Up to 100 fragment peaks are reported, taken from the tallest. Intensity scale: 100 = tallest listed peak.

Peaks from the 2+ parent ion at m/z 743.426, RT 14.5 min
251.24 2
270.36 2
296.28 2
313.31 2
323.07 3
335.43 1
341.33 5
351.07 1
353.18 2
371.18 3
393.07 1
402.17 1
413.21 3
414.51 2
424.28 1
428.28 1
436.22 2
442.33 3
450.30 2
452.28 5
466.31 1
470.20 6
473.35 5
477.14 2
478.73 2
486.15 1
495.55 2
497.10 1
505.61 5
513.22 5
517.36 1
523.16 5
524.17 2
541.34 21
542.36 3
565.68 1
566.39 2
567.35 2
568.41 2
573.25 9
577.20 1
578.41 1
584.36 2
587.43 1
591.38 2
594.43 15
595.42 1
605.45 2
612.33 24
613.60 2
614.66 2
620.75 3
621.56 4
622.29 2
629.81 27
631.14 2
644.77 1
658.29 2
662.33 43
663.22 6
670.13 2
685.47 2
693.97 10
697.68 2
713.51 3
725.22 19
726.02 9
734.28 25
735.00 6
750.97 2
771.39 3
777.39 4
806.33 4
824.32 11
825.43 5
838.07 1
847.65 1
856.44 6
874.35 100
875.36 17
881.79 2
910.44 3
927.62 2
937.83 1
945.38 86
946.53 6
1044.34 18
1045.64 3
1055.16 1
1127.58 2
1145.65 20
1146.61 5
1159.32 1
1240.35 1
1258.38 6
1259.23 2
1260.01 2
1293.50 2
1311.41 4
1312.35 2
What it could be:
- VKLTVAPDGSQSKR (99%)
Chemical formula: C63H112N20O21; Monoisotopic mass: 1484.8311 Da; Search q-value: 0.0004; Observed mass: 1484.837 Da; Order taken from the database: G9-R14
Labelled peaks: [(323.07, "b3-H2O"), (341.33, "b3"), (442.33, "b4"), (473.35, "y9++"), (513.22, "a5"), (541.34, "b5"), (542.36, "b5 isotope"), (573.25, "y11++"), (594.43, "b6-H2O"), (595.42, "b6-H2O isotope"), (612.33, "b6"), (629.81, "y12++"), (662.33, "y6"), (663.22, "y6 isotope"), (693.97, "y13++"), (734.28, "parent-H2O++"), (777.39, "y7"), (806.33, "b8-H2O"), (824.32, "b8"), (825.43, "b8 isotope"), (856.44, "y8-H2O"), (874.35, "y8"), (875.36, "y8 isotope"), (945.38, "y9"), (946.53, "y9 isotope"), (1044.34, "y10"), (1145.65, "y11"), (1146.61, "y11 isotope")]

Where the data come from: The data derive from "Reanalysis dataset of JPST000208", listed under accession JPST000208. The sample was sourced from Homo sapiens. Sample details: material: cultured cells; health: colorectal cancer; mixed cell lines: SW480 (non-metastatic) and SW620 (metastatic). The digest was prepared with trypsin. The instrument in this experiment was LTQ Orbitrap Velos. Fragment m/z values are accurate only to about 0.5.